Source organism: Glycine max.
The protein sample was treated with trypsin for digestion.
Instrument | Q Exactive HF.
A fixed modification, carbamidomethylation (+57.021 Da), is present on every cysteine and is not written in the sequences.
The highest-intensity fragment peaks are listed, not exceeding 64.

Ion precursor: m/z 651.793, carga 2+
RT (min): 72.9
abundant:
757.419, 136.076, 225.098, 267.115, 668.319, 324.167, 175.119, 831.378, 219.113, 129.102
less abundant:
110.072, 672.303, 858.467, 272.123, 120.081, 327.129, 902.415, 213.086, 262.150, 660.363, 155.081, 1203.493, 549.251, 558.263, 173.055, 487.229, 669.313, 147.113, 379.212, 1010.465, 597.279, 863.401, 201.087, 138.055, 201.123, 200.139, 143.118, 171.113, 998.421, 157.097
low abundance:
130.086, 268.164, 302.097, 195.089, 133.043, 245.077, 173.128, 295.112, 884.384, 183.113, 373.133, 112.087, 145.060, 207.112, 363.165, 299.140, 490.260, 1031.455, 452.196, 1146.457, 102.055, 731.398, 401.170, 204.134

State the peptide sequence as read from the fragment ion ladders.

Precursor record: m/z 651.793 | charge 2+ | neutral mass 1301.571 Da.

Starting from water plus a proton (19.018), the y series reads from the C-terminus:
y1 175.119: +156.101 = R
y(n) 597.279: +422.160 = an unassigned stretch
y(n) 668.319: +71.040 = A
y(n) 831.378: +163.059 = Y
y(n) 902.415: +71.037 = A
y(n) 1031.455: +129.040 = E
y(n) 1203.493: +172.038 = tentatively D + G, order unknown
Step from the final y ion to the whole peptide (MH+): 99.09 = V

From a start of one proton (1.007), the b ions read from the N-terminal end:
b(n) 157.097: +156.090 = tentatively R, or G + V, order unknown
b(n) 272.123: +115.026 = D
b(n) 401.170: +129.047 = E

Between the cleavages of b 157.097 and y 1203.493, by the precursor mass: 57.00 = G

What the steps support is VGDEAYA[gap 422.160]R; they leave the rest open.

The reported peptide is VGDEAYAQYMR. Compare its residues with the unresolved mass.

422.160 Da is QYM, whose residues add up to 422.162.
Peptide mass: 1301.571 Da (calculated).

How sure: firm
Peaks accounted for: 102.055 is immonium E; 112.087 is immonium R-NH3; 129.102 is a2; 136.076 is immonium Y; 157.097 is b2; 175.119 is y1; 272.123 is b3; 302.097 is int GDE; 363.165 is int YAQ; 373.133 is int GDEA; 401.170 is b4; 452.196 is y3-NH3; 597.279 is y4; 668.319 is y5; 831.378 is y6; 902.415 is y7; 1031.455 is y8; 1203.493 is y10
Another precursor seems to contribute: SHVYANPDNVTPGIVESR, 3+, precursor 652.33. Ions: 225.098 is b2; 262.150 is y2; 324.167 is b3; 487.229 is b4; 490.260 is y4; 558.263 is b5; 660.363 is y6; 672.303 is b6; 757.419 is y7; 858.467 is y8; 884.384 is b8